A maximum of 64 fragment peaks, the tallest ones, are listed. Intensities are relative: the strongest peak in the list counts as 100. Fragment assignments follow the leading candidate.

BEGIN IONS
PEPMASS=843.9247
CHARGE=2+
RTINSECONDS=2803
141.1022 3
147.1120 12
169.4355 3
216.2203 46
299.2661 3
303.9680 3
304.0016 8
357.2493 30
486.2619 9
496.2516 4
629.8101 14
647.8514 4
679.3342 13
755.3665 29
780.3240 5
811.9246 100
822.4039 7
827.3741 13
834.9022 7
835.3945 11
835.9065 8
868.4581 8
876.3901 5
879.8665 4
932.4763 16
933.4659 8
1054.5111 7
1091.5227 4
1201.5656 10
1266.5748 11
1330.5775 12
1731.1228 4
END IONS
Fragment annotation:
147.11 y1 +K
357.25 y3 +PL
932.48 y8
679.33 y12^2
486.26 b4
755.37 b7 +PGD
868.46 b8 +L
1054.51 b10 +GE
1201.57 b11 +M(ox)
1330.58 b12 +E
811.92 prec-CH4SO^2
834.90 prec-H2O^2
835.39 prec-NH3^2
Peptide matches:
1. TLDRPGDLGEM(ox)EPLK: 99%
Mods: oxidation on M11
Chemical formula: C71H119N19O26S
Calculated monoisotopic mass: 1685.8294 Da
Matched intensity: 63%
Bonds covered: 8 of 14
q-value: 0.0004
Protein's organism: Bos taurus
Measured neutral mass: 1685.835 Da

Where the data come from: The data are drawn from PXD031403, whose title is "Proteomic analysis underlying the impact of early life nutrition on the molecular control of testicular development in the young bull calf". Species: Bos taurus. Sample details: material: testes parenchyma. Digested with trypsin. Which instrument and fragmentation? Q Exactive and HCD.